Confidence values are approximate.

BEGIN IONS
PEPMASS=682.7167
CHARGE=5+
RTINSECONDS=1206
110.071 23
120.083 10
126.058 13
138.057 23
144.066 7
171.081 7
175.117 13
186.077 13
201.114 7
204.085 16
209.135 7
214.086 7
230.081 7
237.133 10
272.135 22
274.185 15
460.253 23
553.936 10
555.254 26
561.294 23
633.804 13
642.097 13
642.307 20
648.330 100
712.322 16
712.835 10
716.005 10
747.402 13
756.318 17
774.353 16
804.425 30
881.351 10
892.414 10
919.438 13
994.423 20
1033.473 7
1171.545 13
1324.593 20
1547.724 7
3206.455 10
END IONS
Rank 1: RDPADNSHTTTQVVHVYDHNDGVSTGEVR plus O-linked sugar of composition HexNAc1 (+203.079 Da), site not determined, 90%
Fragment ions:
m/z 648.330: y(6)
m/z 804.425: y(8)
m/z 555.254: b(5)
m/z 110.071: Imm-H
m/z 138.057: oxonium HexNAc fragment
m/z 460.253: y(4)
m/z 561.294: y(5)
m/z 272.135: b(2)
m/z 994.423: b(9)
m/z 1324.593: b(12)
m/z 756.318: b(7)
m/z 204.085: oxonium HexNAc
m/z 712.322: b(13)²⁺
m/z 774.353: y(14)²⁺
m/z 274.185: y(2)
m/z 175.117: y(1)
m/z 186.077: oxonium HexNAc-H2O
m/z 642.097: Y0⁵⁺
m/z 747.402: y(7)
m/z 919.438: y(9)
m/z 237.133: internal VH
m/z 553.936: b(15)³⁺
m/z 892.414: y(16)²⁺
m/z 3206.455: Y0
m/z 1033.473: y(10)
m/z 1547.724: y(14)
m/z 144.066: oxonium HexNAc fragment

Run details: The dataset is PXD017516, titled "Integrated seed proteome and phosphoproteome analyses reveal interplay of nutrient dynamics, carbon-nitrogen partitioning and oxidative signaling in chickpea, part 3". The sample was taken from Cicer arietinum. Phosphoproteome study of chickpea seeds across three sequential developmental phases (nutrient synthesis, accumulation and utilization), spanning the photoheterotrophic developing seed to mature and germinating seeds. TiO2-enriched phosphopeptides from each phase were analysed in triplicate. Sample details: material: seed; extract: TiO2 phosphopeptide enrichment. Proteolysis was carried out with trypsin. Run on TripleTOF 6600.